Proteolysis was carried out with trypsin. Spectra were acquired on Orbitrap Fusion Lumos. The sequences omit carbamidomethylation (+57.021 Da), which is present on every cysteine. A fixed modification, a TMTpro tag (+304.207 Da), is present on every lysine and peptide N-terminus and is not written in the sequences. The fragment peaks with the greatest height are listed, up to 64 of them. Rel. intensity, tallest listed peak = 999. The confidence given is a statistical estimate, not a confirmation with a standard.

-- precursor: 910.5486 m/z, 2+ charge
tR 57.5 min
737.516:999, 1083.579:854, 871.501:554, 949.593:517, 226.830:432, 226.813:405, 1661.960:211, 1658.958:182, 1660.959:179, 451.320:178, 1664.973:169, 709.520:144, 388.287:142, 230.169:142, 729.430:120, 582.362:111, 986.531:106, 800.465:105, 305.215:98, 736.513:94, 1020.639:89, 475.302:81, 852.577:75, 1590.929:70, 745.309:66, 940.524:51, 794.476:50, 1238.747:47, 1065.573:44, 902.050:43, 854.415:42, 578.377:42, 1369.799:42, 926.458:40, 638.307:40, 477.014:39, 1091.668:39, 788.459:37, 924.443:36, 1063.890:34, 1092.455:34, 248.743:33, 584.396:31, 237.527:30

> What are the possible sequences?
1. KPN(+0.98)AAFMK	99%

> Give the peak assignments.
451.320 y1 | 582.362 y2 | 729.430 y3 | 800.465 y4 | 871.501 y5 | 986.531 y6 | 1083.579 y7 | 737.516 b1 | 949.593 b3 | 1020.639 b4 | 1091.668 b5 | 1238.747 b6 | 1369.799 b7 | 709.520 a1 | 902.050 parent-NH3++ | 305.215 cleaved tag

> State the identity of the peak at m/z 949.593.
The peak at m/z 949.593 is assigned to b3, which represents the first 3 residues (KPN), charge 1+.

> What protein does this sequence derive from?
DM2 domain-containing protein (Bd1337, Q6MNC2), residues 59 to 66.

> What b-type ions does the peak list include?
b1, b3, b4, b5, b6 and b7.